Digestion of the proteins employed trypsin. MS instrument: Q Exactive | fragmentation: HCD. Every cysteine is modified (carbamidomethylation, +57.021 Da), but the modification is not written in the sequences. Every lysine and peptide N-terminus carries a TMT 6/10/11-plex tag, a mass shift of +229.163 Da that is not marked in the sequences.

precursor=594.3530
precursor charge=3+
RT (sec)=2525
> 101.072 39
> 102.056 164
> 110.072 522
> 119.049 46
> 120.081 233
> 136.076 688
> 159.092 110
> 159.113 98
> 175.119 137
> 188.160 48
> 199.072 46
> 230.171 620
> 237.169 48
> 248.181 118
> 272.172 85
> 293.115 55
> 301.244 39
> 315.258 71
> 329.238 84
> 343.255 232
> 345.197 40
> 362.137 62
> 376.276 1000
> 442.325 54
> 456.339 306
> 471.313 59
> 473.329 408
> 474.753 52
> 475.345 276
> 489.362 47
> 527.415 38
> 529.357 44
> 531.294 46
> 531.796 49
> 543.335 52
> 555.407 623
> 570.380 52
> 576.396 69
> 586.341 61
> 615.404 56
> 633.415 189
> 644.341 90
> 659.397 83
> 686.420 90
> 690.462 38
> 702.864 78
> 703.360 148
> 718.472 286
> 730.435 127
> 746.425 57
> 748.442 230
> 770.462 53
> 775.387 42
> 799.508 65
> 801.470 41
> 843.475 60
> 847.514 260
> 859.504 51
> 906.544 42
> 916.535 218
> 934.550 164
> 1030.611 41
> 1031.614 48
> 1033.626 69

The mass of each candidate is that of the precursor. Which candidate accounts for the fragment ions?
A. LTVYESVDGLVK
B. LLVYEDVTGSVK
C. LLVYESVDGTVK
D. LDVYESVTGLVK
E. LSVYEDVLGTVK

Best fit: C

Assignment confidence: 0.99
Explained peaks:
* 102.06 = immonium E
* 136.08 = immonium Y
* 230.17 = whole tag
* 293.12 = int YE
* 315.26 = a1
* 343.26 = b1
* 376.28 = y1
* 456.34 = b2
* 475.35 = y2
* 527.42 = a3
* 555.41 = b3
* 576.40 = y3
* 615.40 = y4-H2O
* 633.42 = y4
* 718.47 = b4
* 730.44 = y5-H2O
* 748.44 = y5
* 847.51 = b5
* 916.54 = b6-H2O
* 934.55 = b6